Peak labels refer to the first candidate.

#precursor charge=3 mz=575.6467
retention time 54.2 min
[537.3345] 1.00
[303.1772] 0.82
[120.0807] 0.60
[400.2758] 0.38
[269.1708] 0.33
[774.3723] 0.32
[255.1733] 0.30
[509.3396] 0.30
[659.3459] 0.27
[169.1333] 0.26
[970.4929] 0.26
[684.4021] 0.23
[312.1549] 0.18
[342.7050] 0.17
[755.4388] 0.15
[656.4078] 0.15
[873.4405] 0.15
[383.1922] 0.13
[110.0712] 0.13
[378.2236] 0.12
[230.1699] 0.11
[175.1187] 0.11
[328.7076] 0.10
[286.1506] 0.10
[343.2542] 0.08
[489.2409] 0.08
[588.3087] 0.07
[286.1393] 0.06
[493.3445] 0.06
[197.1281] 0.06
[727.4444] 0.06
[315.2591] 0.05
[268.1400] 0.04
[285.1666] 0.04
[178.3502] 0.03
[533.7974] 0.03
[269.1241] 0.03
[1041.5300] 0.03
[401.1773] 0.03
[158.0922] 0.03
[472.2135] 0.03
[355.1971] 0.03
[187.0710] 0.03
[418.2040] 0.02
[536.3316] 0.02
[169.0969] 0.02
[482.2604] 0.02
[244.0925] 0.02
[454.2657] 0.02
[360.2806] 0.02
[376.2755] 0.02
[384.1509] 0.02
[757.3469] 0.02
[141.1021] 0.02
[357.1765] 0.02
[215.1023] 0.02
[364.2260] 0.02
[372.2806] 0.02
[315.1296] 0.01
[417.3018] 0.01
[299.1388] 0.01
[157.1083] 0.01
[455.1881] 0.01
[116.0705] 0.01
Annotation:
537.3345: b3
303.1772: y2
120.0807: F immonium
400.2758: b2
269.1708: b3++
774.3723: y7
509.3396: a3
659.3459: y6
169.1333: int. PV-CO
970.4929: y9
684.4021: b4
312.1549: int. PVD
342.7050: b4++
755.4388: b5
656.4078: a4
873.4405: y8
383.1922: int. APVD
110.0712: H immonium
378.2236: b5++
230.1699: whole tag
175.1187: y1
286.1506: y2-NH3
343.2542: b1
489.2409: y4
588.3087: y5
286.1393: int. VDA
197.1281: int. PV
727.4444: a5
315.2591: a1
285.1666: y2-H2O
533.7974: b8++
1041.5300: y10
401.1773: y3-NH3
158.0922: y1-NH3
472.2135: y4-NH3
187.0710: int. DA
418.2040: y3
169.0969: int. AP
482.2604: int. PVDAV
244.0925: int. DQ
757.3469: y7-NH3
141.1021: int. AP-CO
357.1765: int. DAVA
215.1023: int. VD
372.2806: a2
315.1296: int. ADQ
157.1083: y1-H2O
Peptide: [+229.1629]-LGHFAPVDAVADQR [99%]
Modified residues: a TMT 6/10/11-plex tag on the N-terminus
Precursor mass error: -1.5 ppm
Intensity explained: 90%
Cleavages seen: 13 of 13
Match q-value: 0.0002
Order not fixed by the main ion series: none

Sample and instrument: Species in the dataset: Homo sapiens and Mus musculus. Conditions of this sample: material: patient-derived xenograft tumor; clinical group: ER-positive breast cancer; fraction: 05. The peptides come from proteins digested with trypsin. Spectra were acquired by HCD fragmentation; the instrument was LTQ Orbitrap.